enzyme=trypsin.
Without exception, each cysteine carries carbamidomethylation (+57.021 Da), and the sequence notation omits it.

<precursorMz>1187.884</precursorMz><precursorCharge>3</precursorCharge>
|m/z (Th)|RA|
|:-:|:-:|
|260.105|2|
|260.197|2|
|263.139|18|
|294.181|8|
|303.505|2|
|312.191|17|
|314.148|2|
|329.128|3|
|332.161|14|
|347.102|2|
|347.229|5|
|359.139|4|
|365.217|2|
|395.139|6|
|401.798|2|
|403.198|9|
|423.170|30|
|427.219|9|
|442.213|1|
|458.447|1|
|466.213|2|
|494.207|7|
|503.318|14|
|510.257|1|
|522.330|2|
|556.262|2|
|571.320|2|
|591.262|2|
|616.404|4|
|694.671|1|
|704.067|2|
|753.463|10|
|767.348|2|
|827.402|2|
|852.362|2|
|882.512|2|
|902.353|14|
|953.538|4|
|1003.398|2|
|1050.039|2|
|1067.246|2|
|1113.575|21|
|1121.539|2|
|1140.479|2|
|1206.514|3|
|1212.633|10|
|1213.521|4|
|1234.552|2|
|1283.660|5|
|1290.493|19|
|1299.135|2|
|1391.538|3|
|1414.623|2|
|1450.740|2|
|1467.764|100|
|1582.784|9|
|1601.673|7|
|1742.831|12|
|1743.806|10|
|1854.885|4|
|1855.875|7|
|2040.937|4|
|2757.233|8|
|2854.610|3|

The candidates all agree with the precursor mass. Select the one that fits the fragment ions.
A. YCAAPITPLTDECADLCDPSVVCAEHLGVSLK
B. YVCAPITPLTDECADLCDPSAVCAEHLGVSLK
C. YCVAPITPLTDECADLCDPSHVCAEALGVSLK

Candidate B. How many b and y ions match? 10 for A, 19 for B and 13 for C.

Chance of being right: 0.99
Annotated peaks: 260.197 (y2); 347.229 (y3); 503.318 (y5); 616.404 (y6); 753.463 (y7); 882.512 (y8); 953.538 (y9); 1113.575 (y10); 1212.633 (y11); 1283.660 (y12); 1467.764 (y14); 1582.784 (y15); 1742.831 (y16); 1855.875 (y17); 2757.233 (y25); 263.139 (b2); 423.170 (b3); 494.207 (b4); 591.262 (b5); 1450.740 (y14-NH3); 466.213 (a4); 260.105 (internal-VC); 294.181 (internal-PIT-H2O); 312.191 (internal-PIT); 329.128 (internal-CAP); 347.102 (internal-CAD); 427.219 (internal-PLTD); 442.213 (internal-CAPI); 522.330 (internal-PITPL); 556.262 (internal-PLTDE)